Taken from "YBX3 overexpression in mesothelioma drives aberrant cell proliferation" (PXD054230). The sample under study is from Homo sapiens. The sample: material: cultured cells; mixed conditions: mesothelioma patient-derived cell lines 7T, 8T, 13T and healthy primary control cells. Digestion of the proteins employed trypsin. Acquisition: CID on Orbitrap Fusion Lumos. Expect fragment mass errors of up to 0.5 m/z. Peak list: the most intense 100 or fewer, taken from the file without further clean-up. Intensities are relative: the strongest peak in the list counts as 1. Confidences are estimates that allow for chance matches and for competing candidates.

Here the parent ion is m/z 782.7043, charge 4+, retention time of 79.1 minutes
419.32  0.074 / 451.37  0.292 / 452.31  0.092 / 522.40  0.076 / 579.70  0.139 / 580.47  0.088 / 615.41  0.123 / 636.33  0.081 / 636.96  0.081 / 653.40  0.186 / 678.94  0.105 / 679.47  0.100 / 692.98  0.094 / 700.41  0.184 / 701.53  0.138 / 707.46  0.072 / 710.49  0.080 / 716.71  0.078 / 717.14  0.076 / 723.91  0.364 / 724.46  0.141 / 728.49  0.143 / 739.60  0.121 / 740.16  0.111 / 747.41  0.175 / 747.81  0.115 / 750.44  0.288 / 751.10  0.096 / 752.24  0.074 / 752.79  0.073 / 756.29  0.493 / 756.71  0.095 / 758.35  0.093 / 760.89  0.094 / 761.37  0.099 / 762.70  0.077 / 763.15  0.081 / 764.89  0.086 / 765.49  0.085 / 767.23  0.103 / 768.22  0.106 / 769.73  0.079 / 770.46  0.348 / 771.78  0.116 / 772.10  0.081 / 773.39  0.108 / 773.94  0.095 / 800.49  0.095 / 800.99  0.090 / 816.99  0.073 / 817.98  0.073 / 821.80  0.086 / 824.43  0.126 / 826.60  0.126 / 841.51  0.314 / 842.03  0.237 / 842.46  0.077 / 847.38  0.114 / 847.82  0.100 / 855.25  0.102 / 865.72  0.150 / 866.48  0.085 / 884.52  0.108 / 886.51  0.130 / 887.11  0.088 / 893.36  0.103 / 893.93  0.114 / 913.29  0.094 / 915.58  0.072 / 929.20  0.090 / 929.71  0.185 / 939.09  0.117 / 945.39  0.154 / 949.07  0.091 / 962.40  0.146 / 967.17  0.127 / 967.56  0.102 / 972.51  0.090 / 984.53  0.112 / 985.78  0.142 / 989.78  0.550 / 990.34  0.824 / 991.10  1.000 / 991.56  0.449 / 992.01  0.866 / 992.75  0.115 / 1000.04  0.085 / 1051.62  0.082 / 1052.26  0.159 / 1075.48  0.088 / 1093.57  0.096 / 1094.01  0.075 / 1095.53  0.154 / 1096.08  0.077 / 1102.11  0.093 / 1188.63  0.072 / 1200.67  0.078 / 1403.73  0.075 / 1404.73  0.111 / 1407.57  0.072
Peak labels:
419.32: b_1
451.37: y_1
452.31: y_1 isotope
678.94: b_9^2+
710.49: b_4-H2O
723.91: y_7^2+
728.49: b_4
770.46: y_4
841.51: b_12^2+
886.51: y_10^2+
Candidate: [TMTpro]-NLPVPVYLRPLDEK[TMTpro]DTSMK[TMTpro] (90%)
Formula: C123[13C]21H238N28[15N]6O39S
Mass error: -1.7 ppm
Bonds covered: 6 of 18
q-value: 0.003
Protein: C-Jun-amino-terminal kinase-interacting protein 4 (SPAG9, O60271)
Organism: Homo sapiens
Observed mass: 3126.788 Da
Stretches of unproven order: L2-V4, P5-R9, P10-D12, E13-D15, T16-M18